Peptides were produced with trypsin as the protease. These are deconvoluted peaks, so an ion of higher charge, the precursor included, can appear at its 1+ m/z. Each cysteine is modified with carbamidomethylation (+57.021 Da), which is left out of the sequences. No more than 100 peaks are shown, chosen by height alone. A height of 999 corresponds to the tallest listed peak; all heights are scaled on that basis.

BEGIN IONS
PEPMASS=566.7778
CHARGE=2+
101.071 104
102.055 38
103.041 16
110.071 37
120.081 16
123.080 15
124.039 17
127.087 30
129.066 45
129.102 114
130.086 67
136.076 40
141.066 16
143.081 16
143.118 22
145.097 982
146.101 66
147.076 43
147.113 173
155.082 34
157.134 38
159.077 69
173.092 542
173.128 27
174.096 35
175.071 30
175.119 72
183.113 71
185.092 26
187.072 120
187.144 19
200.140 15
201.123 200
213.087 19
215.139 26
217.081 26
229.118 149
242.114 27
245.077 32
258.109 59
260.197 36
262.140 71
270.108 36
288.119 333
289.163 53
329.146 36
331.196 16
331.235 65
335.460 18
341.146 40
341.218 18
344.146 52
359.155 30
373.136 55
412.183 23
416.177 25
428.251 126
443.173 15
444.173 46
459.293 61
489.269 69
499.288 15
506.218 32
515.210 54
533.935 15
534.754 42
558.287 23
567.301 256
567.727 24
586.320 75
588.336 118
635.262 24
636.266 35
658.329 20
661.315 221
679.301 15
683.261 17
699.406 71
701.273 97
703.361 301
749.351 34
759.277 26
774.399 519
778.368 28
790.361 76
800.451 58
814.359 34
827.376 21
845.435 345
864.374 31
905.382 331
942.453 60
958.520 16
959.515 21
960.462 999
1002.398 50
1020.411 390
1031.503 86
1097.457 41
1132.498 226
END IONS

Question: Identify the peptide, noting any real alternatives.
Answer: TADAADEQALK, probability 0.99

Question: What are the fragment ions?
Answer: y1+ = 147.113, y2+ = 260.197, y3+ = 331.235, y4+ = 459.293, y5+ = 588.336, y6+ = 703.361, y7+ = 774.399, y8+ = 845.435, y9+ = 960.462, y10+ = 1031.503, b2+ = 173.092, b3+ = 288.119, b4+ = 359.155, y1-H2O+ = 129.102, y1-NH3+ = 130.086, y9-H2O+ = 942.453, b2-H2O+ = 155.082, b3-H2O+ = 270.108, b4-H2O+ = 341.146, b5-H2O+ = 412.183, a2+ = 145.097, AA internal = 143.081, AD-CO internal = 159.077, AD internal = 187.072, DE-CO internal = 217.081, DE internal = 245.077, EQ internal = 258.109, EQA internal = 329.146, DEQ internal = 373.136, ADEQ internal = 444.173, imm Q = 101.071, imm E = 102.055, a2+ isotope = 146.101, b2+ isotope = 174.096

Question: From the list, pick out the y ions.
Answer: y1, y2, y3, y4, y5, y6, y7, y8, y9 and y10.